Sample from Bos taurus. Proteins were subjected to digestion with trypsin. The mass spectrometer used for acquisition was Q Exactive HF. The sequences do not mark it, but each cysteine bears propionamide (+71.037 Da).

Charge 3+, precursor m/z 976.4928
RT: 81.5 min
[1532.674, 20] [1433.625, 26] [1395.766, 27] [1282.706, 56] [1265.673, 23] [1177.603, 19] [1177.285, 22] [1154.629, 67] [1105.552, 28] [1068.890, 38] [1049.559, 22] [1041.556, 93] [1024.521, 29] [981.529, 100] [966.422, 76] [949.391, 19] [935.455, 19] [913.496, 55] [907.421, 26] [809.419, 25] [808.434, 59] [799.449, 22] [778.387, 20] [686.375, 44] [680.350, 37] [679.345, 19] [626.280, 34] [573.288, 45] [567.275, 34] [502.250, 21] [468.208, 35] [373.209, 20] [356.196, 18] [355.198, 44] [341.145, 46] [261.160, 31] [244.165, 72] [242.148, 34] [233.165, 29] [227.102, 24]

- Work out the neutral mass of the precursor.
  (m/z − 1.00728) × 3 = 2926.457 Da.

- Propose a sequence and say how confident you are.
  1. IFSYDPENPPGSEVLQIQNILAEEPK, probability 0.99

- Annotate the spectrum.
  227.102 int. PE; 233.165 a2; 242.148 int. LQ; 244.165 y2; 261.160 b2; 341.145 int. PEN; 355.198 y3-H2O; 373.209 y3; 468.208 int. PPGSE; 502.250 y4; 567.275 int. PPGSEV; 573.288 y5; 626.280 b5; 686.375 y6; 799.449 y7; 913.496 y8; 949.391 b8-NH3; 966.422 b8; 981.529 y18²⁺; 1024.521 y9-NH3; 1041.556 y9; 1154.629 y10; 1265.673 y11-NH3; 1282.706 y11; 1395.766 y12; 1433.625 b13; 1532.674 b14

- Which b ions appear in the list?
  b2, b5, b8, b13 and b14.

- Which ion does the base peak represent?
  For m/z 981.529, the assignment is y18²⁺: the last 18 residues (PPGSEVLQIQNILAEEPK), charge 2+.